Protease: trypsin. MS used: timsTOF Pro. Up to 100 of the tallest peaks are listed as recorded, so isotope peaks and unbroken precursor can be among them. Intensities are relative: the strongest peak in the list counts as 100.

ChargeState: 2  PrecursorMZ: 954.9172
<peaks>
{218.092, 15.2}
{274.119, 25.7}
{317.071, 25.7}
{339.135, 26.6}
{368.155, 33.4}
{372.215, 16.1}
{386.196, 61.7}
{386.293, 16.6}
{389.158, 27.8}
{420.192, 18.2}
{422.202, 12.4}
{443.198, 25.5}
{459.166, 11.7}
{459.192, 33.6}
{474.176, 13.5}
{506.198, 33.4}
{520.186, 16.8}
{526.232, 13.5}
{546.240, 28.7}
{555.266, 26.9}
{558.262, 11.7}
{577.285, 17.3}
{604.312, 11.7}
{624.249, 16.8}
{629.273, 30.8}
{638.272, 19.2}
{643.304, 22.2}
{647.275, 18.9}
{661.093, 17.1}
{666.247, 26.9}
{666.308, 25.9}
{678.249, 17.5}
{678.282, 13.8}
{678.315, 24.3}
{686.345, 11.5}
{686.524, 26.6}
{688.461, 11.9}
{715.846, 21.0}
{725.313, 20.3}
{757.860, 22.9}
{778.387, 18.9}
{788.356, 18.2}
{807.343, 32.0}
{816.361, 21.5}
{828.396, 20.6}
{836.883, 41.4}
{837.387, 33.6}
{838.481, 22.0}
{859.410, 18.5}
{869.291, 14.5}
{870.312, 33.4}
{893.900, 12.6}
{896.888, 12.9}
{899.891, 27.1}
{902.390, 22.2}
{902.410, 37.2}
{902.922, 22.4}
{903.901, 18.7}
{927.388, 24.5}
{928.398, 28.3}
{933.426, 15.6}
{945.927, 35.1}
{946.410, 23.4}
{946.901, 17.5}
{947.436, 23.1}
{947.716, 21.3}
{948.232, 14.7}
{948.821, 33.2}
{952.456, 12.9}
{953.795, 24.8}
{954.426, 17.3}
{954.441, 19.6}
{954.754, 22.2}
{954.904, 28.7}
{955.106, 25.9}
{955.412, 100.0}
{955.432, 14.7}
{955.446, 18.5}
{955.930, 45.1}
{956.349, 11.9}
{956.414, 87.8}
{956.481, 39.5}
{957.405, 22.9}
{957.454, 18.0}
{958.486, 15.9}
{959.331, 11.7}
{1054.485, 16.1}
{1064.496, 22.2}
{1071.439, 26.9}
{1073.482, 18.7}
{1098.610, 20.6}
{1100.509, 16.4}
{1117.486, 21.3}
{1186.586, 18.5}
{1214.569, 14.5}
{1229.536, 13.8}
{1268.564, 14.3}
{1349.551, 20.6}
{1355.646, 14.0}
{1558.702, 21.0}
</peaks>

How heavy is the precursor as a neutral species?
1907.820 Da, obtained as 2 × (m/z − 1.00728).

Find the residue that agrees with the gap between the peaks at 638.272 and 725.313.
Taking the difference yields 87.041, in agreement with serine (S), residue mass 87.032.

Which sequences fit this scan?
* NHSVAESLNYVASWNMS, 99%

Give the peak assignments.
339.135 b3; 420.192 b4-H2O; 459.192 int. ASWN; 520.186 y4-NH3; 558.262 b10^2; 624.249 y5; 638.272 b6; 643.304 b12^2; 678.249 y6-NH3; 678.315 b13-NH3^2; 725.313 b7; 836.883 b15^2; 837.387 b15^2 13C; 893.900 b16-NH3^2; 902.410 b16^2; 945.927 precursor-H2O^2; 946.410 precursor-NH3^2; 952.456 b9; 957.405 y8; 1071.439 y9; 1214.569 b11; 1268.564 b12-NH3; 1355.646 b13-NH3; 1558.702 b14

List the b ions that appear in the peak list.
b3, b6, b7, b9, b10, b11, b12, b14, b15 and b16.

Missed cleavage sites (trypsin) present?
No missed sites.

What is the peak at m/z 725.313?
m/z 725.313 is identified as b7, representing the first 7 residues (NHSVAES), charge 1+.

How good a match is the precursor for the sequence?
m/z (calc) = 954.9309; error = -14.3 ppm.